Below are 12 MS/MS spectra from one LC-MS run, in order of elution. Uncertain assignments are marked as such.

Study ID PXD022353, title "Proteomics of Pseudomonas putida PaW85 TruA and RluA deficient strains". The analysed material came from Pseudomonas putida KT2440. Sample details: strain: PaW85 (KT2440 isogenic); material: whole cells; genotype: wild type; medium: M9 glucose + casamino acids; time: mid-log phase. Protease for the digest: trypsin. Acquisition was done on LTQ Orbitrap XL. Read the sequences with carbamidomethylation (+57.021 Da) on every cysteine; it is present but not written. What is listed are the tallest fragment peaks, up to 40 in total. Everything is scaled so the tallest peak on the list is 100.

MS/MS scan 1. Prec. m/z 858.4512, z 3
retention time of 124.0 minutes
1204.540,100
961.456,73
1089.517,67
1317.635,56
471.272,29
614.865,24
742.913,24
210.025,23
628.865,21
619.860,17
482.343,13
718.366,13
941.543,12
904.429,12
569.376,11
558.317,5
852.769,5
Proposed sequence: RVILSKEN[Deamidated]TTIIDGAGADTEIEAR [90%]
Formula: C108H185N31O41
Explained intensity: 89%
Observed mass: 2572.332 Da
Peak identities: {"b_8++": 471.272, "b_4": 482.343, "b_5": 569.376, "b_11-H2O++": 619.860, "b_11++": 628.865, "y_6": 718.366, "b_13++": 742.913, "p-NH3+++": 852.769, "y_8": 904.429, "b_8": 941.543, "y_9": 961.456, "y_11": 1089.517, "y_12": 1204.540, "y_13": 1317.635}

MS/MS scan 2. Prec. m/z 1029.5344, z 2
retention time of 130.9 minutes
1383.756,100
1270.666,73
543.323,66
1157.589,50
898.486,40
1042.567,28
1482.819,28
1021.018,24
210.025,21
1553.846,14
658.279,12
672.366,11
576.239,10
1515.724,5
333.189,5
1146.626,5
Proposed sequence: FDGNAAVLLN[Deamidated]NKQEPIGTR [95%]
Formula: C89H144N26O30
Explained intensity: 95%
Observed mass: 2057.054 Da
Peak identities: {"y_3": 333.189, "y_5": 543.323, "b_6": 576.239, "b_7-NH3": 658.279, "y_6": 672.366, "y_17++": 898.486, "p-NH3++": 1021.018, "y_9": 1042.567, "y_10": 1157.589, "y_11": 1270.666, "y_12": 1383.756, "y_13": 1482.819, "b_14": 1515.724, "y_14": 1553.846}

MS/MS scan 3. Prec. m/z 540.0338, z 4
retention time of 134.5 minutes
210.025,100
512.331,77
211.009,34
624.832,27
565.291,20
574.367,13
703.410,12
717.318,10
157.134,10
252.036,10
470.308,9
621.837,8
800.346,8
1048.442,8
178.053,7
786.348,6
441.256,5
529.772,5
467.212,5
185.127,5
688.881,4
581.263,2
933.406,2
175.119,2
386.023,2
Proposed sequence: AQREGEELLAGMERDPVVR at M+2 [90%]
Formula: C89H151N29O31S
Explained intensity: 13%
Observed mass: 2156.106 Da (M+2 peak)
Peak identities: {"y_1": 175.119, "y_4": 470.308, "y_9++": 529.772, "y_10++": 565.291, "y_11++": 621.837, "b_7": 800.346}

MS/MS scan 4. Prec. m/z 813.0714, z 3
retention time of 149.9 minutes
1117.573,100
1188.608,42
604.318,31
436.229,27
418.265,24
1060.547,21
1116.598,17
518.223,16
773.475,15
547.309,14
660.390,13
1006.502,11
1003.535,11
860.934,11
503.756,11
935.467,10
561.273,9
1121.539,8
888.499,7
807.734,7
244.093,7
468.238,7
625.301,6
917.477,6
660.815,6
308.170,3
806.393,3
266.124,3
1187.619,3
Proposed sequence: GIHQPAPSFADQAGGN[Deamidated]DLLETGIK [98%]
Formula: C106H165N29O37
Explained intensity: 90%
Observed mass: 2436.192 Da
Peak identities: {"int DQ": 244.093, "int HQ": 266.124, "b_3": 308.170, "y_4": 418.265, "b_4": 436.229, "b_9++": 468.238, "b_10++": 503.756, "int PSFAD": 518.223, "y_5": 547.309, "b_11++": 561.273, "b_6": 604.318, "b_12++": 625.301, "y_6": 660.390, "b_13++": 660.815, "y_7": 773.475, "y_8": 888.499, "b_9": 935.467, "y_9": 1003.535, "b_10": 1006.502, "y_10": 1060.547, "y_11": 1117.573, "b_11": 1121.539, "y_12": 1188.608}

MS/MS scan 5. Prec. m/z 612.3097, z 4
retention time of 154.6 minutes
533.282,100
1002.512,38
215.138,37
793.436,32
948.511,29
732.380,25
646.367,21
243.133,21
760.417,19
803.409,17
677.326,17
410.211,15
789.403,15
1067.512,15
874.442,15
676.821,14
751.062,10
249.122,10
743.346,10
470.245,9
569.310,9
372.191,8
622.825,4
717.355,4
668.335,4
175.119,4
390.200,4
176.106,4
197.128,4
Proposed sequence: ELFVQPASGDAGTAVGAAAYVSHAR at M+1 [90%]
Formula: C107H165N31O35
Explained intensity: 36%
Observed mass: 2445.210 Da (M+1 peak)
Peak identities: {"y_1": 175.119, "a_2": 215.138, "b_2": 243.133, "b_3-H2O": 372.191, "b_3": 390.200, "y_4": 470.245, "y_5": 569.310, "y_6": 732.380, "y_7": 803.409, "y_8": 874.442, "y_10": 1002.512}

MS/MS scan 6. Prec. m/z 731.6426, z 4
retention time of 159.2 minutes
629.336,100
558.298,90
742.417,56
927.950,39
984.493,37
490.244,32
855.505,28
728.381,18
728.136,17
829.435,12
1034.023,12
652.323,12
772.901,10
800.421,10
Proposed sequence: ANPDLDKGSHIVVSSYNGIVLLAGQTPR at M+2 [60%]
Observed mass: 2922.541 Da (M+2 peak)
Peak identities: {"y_5": 558.298, "y_6": 629.336, "y_7": 742.417, "y_8": 855.505, "b_18++": 927.950, "b_19++": 984.493, "b_20++": 1034.023}

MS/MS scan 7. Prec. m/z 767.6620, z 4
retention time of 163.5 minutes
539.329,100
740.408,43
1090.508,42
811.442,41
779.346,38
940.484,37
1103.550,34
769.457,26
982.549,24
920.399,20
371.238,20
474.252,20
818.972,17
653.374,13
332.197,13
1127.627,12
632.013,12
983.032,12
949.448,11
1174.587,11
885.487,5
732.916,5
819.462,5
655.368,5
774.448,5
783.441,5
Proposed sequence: IEKPVKVVDNTLQTAQQAYEASNPAPVR at M+1 [90%]
Formula: C134H220N38O44
Explained intensity: 62%
Observed mass: 3066.619 Da (M+1 peak)
Peak identities: {"y_3": 371.238, "y_5": 539.329, "y_6": 653.374, "b_18+++": 655.368, "b_13++": 732.916, "y_7": 740.408, "b_14-H2O++": 774.448, "b_14++": 783.441, "y_8": 811.442, "b_15++": 818.972, "y_9": 940.484, "b_18++": 982.549, "y_10": 1103.550, "y_11": 1174.587}

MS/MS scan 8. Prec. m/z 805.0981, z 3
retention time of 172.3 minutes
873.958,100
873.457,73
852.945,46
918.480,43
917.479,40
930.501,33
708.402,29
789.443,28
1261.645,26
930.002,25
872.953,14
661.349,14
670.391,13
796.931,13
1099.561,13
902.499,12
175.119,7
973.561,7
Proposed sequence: ITGISHVPYNDLEALKAQISDK at M+1 [60%]
Observed mass: 2412.272 Da (M+1 peak)
Peak identities: {"y_6": 661.349, "b_7": 708.402, "y_7": 789.443, "y_15++": 852.945, "y_9": 973.561, "y_20++": 1099.561}

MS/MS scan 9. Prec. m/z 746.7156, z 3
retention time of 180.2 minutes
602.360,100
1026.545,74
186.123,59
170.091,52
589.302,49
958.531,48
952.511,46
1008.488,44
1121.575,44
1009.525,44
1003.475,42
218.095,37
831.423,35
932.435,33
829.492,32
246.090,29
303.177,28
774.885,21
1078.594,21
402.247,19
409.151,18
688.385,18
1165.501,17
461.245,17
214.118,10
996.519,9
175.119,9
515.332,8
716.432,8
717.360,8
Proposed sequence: NMYLDDKGEVIENLSLVGAR at M+2 [99%]
Formula: C96H158N26O33S
Explained intensity: 35%
Observed mass: 2237.125 Da (M+2 peak)
Peak identities: {"y_1": 175.119, "a_2": 218.095, "b_2": 246.090, "y_3": 303.177, "y_4": 402.247, "b_3": 409.151, "y_5": 515.332, "y_6": 602.360, "y_8": 829.492, "y_9": 958.531, "b_10": 1165.501}

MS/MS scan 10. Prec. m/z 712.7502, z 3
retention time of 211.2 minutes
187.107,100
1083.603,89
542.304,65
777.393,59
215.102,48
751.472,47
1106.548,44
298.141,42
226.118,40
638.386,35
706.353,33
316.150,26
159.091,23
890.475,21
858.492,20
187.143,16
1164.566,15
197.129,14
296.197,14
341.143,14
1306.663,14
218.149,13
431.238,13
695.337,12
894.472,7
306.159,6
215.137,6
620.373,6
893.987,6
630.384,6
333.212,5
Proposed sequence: VPVVGSVIVTTPQDLALLDAK at M+1 [90%]
Formula: C97H167N23O30
Explained intensity: 41%
Observed mass: 2135.229 Da (M+1 peak)
Peak identities: {"b_2": 197.129, "y_2": 218.149, "b_3": 296.197, "y_3-NH3": 316.150, "int PQD": 341.143, "y_10++": 542.304, "b_7-H2O": 620.373, "y_6": 630.384, "b_7": 638.386, "b_8": 751.472, "y_8": 858.492, "y_10": 1083.603}

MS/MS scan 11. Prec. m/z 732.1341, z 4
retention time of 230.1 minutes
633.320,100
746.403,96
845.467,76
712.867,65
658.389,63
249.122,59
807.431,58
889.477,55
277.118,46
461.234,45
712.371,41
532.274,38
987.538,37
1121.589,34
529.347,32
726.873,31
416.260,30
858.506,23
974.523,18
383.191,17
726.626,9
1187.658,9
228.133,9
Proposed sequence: EFINPEIDKLMYDKSIESLEILQR at M+2 [85%]
Formula: C131H211N31O42S
Explained intensity: 38%
Observed mass: 2924.507 Da (M+2 peak)
Peak identities: {"a_2": 249.122, "b_2": 277.118, "y_3": 416.260, "y_4": 529.347, "y_5": 658.389, "y_20+++": 807.431, "y_7": 858.506, "y_16-H2O++": 974.523, "y_8": 987.538, "y_10": 1187.658}

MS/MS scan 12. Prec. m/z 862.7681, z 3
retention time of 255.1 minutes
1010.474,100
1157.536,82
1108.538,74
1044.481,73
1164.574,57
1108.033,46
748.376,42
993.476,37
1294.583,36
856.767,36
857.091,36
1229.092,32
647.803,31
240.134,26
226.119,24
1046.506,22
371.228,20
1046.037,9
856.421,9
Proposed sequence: KEITQFQTTLTHFFDQVMGASR at M+1 [80%]; or KEITQLQTTFTHFFDQVMGASR at M+1 [10%]
More than one peptide fits the precursor and some of the fragments.
Observed mass: 2585.282 Da (M+1 peak)
Peak identities (first sequence): {"b_2-H2O": 240.134, "b_3": 371.228, "y_11++": 647.803, "y_7": 748.376, "p-H2O+++": 856.421, "y_17++": 993.476, "y_9": 1010.474, "y_19++": 1108.033, "y_19++ isotope": 1108.538, "y_10": 1157.536, "y_20++": 1164.574, "y_21++": 1229.092, "y_11": 1294.583}